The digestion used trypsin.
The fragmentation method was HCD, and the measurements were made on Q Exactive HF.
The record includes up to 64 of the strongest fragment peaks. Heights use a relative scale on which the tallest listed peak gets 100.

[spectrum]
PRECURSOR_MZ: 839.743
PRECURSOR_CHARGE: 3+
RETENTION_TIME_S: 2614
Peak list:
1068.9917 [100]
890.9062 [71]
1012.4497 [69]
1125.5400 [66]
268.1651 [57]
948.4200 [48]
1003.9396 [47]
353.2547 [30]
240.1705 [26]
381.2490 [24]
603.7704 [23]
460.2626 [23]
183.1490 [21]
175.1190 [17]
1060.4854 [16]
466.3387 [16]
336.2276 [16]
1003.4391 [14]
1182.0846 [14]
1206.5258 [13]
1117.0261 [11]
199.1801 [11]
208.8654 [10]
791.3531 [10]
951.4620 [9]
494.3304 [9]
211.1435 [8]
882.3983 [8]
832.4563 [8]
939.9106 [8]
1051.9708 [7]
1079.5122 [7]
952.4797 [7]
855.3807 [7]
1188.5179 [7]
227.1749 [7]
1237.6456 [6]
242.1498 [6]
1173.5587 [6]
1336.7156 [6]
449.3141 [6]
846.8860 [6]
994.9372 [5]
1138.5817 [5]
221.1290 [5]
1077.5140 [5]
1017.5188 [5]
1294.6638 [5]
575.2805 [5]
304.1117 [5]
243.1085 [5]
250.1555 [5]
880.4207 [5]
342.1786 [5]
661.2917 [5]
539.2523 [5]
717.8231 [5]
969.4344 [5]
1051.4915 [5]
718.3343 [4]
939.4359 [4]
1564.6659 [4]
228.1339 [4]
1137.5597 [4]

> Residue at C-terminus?
Arginine [R].

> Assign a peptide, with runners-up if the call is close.
GPILLQDAQFLDEMSHFDRER
Certainty: confident, 99%
Alternative assignments: none

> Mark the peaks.
y_17²⁺ (1068.9917) | y_14²⁺ (890.9062) | y_16²⁺ (1012.4497) | y_18²⁺ (1125.5400) | b_3 (268.1651) | y_15²⁺ (948.4200) | y_16-NH3²⁺ (1003.9396) | a_4 (353.2547) | a_3 (240.1705) | b_4 (381.2490) | y_9²⁺ (603.7704) | y_3 (460.2626) | internal PI-CO (183.1490) | y_1 (175.1190) | y_17-NH3²⁺ (1060.4854) | a_5 (466.3387) | y_16-H2O²⁺ (1003.4391) | y_19²⁺ (1182.0846) | y_9 (1206.5258) | y_18-NH3²⁺ (1117.0261) | internal IL-CO (199.1801) | y_12²⁺ (791.3531) | b_5 (494.3304) | internal PI (211.1435) | y_14-NH3²⁺ (882.3983) | y_15-NH3²⁺ (939.9106) | y_13²⁺ (855.3807) | y_9-H2O (1188.5179) | internal IL (227.1749) | internal LQ (242.1498) | y_19-NH3²⁺ (1173.5587) | y_13-NH3²⁺ (846.8860) | b_12-NH3 (1294.6638) | y_4 (575.2805) | b_3-H2O (250.1555) | y_10²⁺ (661.2917) | y_8²⁺ (539.2523) | y_11²⁺ (717.8231) | y_12-NH3 (1564.6659)

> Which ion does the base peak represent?
The peak at m/z 1068.9917 comes from y_17²⁺, that is, the last 17 residues (LQDAQFLDEMSHFDRER), charge 2+.

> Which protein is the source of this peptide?
Catalase (pdam_00001882, A0A3M6TQ00, Pocillopora damicornis), residues 68 to 88 (shared; other genes: 1).

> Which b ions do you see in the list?
b3, b4 and b5.